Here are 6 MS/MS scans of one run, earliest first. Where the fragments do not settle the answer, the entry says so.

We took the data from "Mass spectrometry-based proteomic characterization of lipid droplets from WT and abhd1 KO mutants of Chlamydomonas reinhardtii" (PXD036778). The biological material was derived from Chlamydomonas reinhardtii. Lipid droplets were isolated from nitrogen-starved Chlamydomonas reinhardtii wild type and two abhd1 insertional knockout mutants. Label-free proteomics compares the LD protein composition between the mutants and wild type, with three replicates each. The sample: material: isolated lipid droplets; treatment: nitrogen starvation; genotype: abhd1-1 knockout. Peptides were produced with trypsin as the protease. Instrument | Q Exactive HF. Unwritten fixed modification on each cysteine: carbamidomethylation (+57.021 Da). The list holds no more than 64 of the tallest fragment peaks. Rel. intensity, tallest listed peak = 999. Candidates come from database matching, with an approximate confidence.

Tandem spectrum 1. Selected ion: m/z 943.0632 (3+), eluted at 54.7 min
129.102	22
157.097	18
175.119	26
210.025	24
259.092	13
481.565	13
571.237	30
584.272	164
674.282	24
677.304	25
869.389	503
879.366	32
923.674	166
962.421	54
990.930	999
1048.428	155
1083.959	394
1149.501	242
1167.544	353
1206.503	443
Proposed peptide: GVEEGGMADGGEPSAEADGVGESEYRDR at M+1
Match confidence: fairly confident
Next best: none
Elemental formula: C112H172N34O50S
Peaks accounted for: 129.102 (a2), 157.097 (b2), 175.119 (y1), 259.092 (int EE), 571.237 (int PSAEAD), 584.272 (y10++), 677.304 (y12++), 869.389 (y16++), 962.421 (y18++), 990.930 (y19++), 1083.959 (y21++), 1167.544 (y10), 1206.503 (y24++)

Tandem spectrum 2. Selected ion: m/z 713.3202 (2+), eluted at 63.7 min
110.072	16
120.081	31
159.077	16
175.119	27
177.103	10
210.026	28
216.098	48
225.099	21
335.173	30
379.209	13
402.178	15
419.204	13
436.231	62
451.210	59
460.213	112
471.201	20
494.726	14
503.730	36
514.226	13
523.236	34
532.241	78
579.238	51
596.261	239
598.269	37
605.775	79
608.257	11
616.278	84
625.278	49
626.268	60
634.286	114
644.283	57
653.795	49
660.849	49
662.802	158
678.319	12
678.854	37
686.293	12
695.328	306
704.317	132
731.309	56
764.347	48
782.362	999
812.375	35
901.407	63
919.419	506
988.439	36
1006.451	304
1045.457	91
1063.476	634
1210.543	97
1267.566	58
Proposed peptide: TGGFGSHSVCGGFR
Match confidence: confident
Next best: none
Elemental formula: C60H88N20O19S
Peptide ends: one end was not made by the enzyme
Peaks accounted for: 110.072 (Imm-H), 120.081 (Imm-F), 159.077 (b2), 175.119 (y1), 216.098 (b3), 225.099 (int SH), 379.209 (y3), 402.178 (b5-H2O), 419.204 (y4-NH3), 436.231 (y4), 451.210 (y8-H2O++), 460.213 (y8++), 494.726 (y9-H2O++), 503.730 (y9++), 523.236 (y10-H2O++), 532.241 (y10++), 579.238 (y5-NH3), 596.261 (y5), 605.775 (y11++), 625.278 (y12-H2O++), 626.268 (b13++), 634.286 (y12++), 644.283 (b7), 653.795 (y13-H2O++), 662.802 (y13++), 695.328 (y6), 704.317 (prec-H2O++), 731.309 (b8), 764.347 (y7-H2O), 782.362 (y7), 812.375 (b9-H2O), 901.407 (y8-H2O), 919.419 (y8), 988.439 (y9-H2O), 1006.451 (y9), 1045.457 (y10-H2O), 1063.476 (y10), 1210.543 (y11), 1267.566 (y12)

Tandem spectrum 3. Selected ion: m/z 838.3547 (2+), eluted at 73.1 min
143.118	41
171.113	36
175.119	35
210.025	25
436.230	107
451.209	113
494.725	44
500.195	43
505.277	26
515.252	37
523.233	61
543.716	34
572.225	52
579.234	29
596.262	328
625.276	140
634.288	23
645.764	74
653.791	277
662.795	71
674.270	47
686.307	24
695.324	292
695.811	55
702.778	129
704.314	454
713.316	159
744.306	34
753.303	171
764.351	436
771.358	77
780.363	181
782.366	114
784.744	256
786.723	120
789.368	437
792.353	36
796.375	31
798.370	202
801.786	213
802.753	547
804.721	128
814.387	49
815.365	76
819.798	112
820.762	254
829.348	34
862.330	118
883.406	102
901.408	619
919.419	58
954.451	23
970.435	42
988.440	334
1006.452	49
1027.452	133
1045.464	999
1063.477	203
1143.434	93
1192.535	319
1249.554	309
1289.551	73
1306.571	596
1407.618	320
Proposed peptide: GLTGGFGSHS(ph)VCGGFR
Match confidence: confident
Next best: none
Elemental formula: C68H103N22O24PS
Peaks accounted for: 143.118 (a2), 171.113 (b2), 175.119 (y1), 436.230 (y4), 451.209 (y8-H3PO4++), 494.725 (y9-H3PO4++), 500.195 (y8++), 523.233 (y10-H3PO4++), 543.716 (y9++), 572.225 (y10++), 579.234 (y5-NH3), 596.262 (y5), 625.276 (y12-H3PO4++), 645.764 (y11++), 653.791 (y13-H3PO4++), 674.270 (y12++), 695.324 (y6), 702.778 (y13++), 704.314 (y14-H3PO4++), 744.306 (y14-H2O++), 753.303 (y14++), 764.351 (y7-H3PO4), 789.368 (prec-H3PO4++), 796.375 (b9-H2O), 814.387 (b9), 829.348 (prec-H2O++), 862.330 (y7), 883.406 (b10-H3PO4), 901.408 (y8-H3PO4), 988.440 (y9-H3PO4), 1045.464 (y10-H3PO4), 1143.434 (y10), 1192.535 (y11-H3PO4), 1249.554 (y12-H3PO4), 1306.571 (y13-H3PO4), 1407.618 (y14-H3PO4)

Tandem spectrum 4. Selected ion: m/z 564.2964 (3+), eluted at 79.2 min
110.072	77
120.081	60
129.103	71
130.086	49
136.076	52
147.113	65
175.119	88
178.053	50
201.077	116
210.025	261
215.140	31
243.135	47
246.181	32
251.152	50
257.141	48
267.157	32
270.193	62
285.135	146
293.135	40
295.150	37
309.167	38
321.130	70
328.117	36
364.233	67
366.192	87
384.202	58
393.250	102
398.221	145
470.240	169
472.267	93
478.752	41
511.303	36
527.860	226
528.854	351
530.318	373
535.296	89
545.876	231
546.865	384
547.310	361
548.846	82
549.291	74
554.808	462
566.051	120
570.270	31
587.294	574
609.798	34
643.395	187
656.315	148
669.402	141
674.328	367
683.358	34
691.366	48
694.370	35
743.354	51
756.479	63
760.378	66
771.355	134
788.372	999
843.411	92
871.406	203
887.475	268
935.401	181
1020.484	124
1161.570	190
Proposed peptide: RLW(ox)DSNM(ox)LIHFVK
Match confidence: fairly confident
Next best: none
Elemental formula: C77H119N21O20S
Peaks accounted for: 110.072 (Imm-H), 120.081 (Imm-F), 129.103 (y1-H2O), 130.086 (y1-NH3), 147.113 (y1), 246.181 (y2), 251.152 (int IH), 257.141 (int HF-CO), 270.193 (b2), 285.135 (int HF), 364.233 (int LIH), 384.202 (int HFV), 393.250 (y3), 398.221 (int IHF), 472.267 (b3), 511.303 (int LIHF), 570.270 (b4-NH3), 587.294 (b4), 643.395 (y5), 656.315 (b5-H2O), 674.328 (b5), 756.479 (y6), 760.378 (a6), 788.372 (b6), 871.406 (b7-CH4SO), 935.401 (b7), 1161.570 (b9)

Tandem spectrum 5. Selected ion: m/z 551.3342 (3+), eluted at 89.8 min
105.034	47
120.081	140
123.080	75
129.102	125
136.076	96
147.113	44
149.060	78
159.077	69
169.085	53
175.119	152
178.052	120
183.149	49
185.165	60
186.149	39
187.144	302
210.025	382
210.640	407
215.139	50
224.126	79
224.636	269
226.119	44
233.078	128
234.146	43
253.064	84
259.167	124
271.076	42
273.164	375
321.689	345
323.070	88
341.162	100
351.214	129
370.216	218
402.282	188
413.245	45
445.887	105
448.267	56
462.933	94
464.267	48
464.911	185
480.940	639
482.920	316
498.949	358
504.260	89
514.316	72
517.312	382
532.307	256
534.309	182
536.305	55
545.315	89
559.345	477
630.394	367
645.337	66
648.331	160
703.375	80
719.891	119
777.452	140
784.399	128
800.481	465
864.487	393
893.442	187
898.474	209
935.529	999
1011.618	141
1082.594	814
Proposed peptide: PRPPPPPLAGLPTITK
Match confidence: confident
Next best: none
Elemental formula: C78H130N20O19
Peaks accounted for: 129.102 (y1-H2O), 147.113 (y1), 224.636 (b4++), 273.164 (b5++), 321.689 (b6++), 351.214 (b3), 370.216 (b7++), 448.267 (b4), 545.315 (b5), 559.345 (y5), 800.481 (y8)

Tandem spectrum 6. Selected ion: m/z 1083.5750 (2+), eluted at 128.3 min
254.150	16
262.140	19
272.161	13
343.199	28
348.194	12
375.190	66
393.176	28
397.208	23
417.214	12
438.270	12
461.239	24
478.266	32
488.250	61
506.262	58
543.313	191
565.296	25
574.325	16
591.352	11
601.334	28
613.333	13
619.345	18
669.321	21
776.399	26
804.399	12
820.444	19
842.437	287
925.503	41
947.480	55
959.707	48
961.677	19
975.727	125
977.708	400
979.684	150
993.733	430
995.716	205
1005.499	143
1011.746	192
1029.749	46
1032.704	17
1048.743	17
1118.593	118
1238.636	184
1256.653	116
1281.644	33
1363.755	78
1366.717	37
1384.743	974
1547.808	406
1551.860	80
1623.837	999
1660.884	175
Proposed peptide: LSAAYLYPLVQPVADPALDK and a sodium ion in place of a proton (+21.982 Da), position not fixed by the fragments
Match confidence: tentative
Next best: none
Peaks accounted for: 254.150 (b3-H2O), 262.140 (y2), 272.161 (b3), 343.199 (b4), 348.194 (int AYL), 393.176 (int SAAY), 397.208 (int PALD), 438.270 (int PLVQ), 478.266 (a5), 488.250 (b5-H2O), 506.262 (b5), 543.313 (y5), 591.352 (a6), 601.334 (b6-H2O), 619.345 (b6), 947.480 (y9), 1384.743 (y13), 1547.808 (y14), 1623.837 (b15), 1660.884 (y15)